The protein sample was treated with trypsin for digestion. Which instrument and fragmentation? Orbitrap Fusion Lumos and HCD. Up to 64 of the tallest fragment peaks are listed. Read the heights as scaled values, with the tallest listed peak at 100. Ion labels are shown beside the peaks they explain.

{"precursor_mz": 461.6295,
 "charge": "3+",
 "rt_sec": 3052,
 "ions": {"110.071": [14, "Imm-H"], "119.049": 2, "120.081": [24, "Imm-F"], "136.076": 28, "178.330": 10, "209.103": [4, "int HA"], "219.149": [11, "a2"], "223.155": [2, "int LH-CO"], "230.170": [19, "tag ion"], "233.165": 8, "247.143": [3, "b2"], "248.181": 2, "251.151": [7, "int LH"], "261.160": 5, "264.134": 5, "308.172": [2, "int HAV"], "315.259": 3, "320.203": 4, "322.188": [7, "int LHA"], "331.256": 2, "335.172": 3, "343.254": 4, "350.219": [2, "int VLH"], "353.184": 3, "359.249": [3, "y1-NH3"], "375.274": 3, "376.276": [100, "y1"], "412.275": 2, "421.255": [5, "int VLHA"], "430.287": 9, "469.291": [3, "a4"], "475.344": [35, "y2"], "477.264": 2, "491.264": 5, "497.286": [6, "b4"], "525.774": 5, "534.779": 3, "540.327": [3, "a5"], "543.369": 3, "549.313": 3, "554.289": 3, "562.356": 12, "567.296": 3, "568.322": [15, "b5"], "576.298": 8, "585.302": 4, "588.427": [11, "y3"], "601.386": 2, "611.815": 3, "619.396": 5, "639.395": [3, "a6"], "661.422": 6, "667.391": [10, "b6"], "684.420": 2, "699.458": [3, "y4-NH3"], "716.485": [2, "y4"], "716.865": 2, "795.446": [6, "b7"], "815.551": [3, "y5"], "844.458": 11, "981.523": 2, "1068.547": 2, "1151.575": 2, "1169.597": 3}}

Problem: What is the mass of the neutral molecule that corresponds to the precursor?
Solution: Computed: 1381.867 Da. Method: (m/z − 1.00728) × 3.

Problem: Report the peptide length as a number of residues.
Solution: It has 10 residues.

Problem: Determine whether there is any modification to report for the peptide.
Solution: Yes. Mods: a TMT 6/10/11-plex tag on K10.

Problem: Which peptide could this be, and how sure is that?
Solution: FVLHAVQLVK[+229.1629] (almost certain, 99%)

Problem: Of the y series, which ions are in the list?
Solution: y1, y2, y3, y4 and y5.

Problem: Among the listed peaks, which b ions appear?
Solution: b2, b4, b5, b6 and b7.

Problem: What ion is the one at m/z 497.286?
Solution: It is b4 at m/z 497.286: the first 4 residues (FVLH), charge 1+.

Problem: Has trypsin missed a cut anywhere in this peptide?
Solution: It has none.